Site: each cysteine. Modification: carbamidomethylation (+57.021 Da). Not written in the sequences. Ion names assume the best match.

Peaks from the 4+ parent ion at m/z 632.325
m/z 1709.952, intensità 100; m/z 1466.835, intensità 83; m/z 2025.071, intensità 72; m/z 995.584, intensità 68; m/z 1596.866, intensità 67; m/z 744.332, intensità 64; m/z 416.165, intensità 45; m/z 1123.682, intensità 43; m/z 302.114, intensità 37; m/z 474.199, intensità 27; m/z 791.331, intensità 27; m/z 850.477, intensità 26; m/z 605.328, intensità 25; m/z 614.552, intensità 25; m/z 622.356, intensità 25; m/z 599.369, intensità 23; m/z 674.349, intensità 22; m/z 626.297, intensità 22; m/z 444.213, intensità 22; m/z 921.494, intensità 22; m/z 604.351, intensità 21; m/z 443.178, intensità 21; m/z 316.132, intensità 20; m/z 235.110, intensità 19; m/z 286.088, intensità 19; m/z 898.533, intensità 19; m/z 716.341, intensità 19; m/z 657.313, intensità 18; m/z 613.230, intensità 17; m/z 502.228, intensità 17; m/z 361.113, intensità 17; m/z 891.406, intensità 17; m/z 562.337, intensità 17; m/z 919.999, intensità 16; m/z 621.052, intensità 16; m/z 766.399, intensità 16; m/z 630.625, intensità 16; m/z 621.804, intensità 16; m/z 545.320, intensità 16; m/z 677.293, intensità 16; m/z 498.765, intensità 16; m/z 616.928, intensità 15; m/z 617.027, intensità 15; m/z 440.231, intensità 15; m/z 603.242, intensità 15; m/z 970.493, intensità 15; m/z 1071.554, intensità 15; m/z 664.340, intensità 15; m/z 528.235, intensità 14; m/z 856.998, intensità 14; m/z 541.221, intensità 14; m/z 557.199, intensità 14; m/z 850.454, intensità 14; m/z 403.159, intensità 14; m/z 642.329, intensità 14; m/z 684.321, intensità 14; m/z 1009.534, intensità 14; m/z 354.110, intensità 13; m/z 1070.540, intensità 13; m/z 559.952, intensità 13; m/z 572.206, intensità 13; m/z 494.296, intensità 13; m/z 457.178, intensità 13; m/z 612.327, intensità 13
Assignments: 599.369: y5+, 898.533: y7+ +IW, 995.584: y8+ +P, 1123.682: y9+ +K, 562.337: y9++, 1596.866: y13+, 1709.952: y14+ +L, 919.999: y15++ +E, 2025.071: y16+ +W, 1070.540: y17++ +D, 502.228: b4+, 474.199: LMND internal
Candidates, best first:
1. TVWDWELMNDIKPIWQRPAK [0.90]
Calculated monoisotopic mass: 2525.2889 Da | Bonds covered: 9 of 19 | Stretches of unproven order: T1-W3, M8-I11, I14-W15, Q16-K20

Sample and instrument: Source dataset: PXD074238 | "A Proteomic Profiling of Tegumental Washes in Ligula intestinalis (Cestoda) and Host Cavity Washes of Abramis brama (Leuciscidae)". Recorded for this sample: extract: PBS wash with protease inhibitors. Cleavage enzyme: trypsin. Tandem mass spectra were obtained on timsTOF Pro.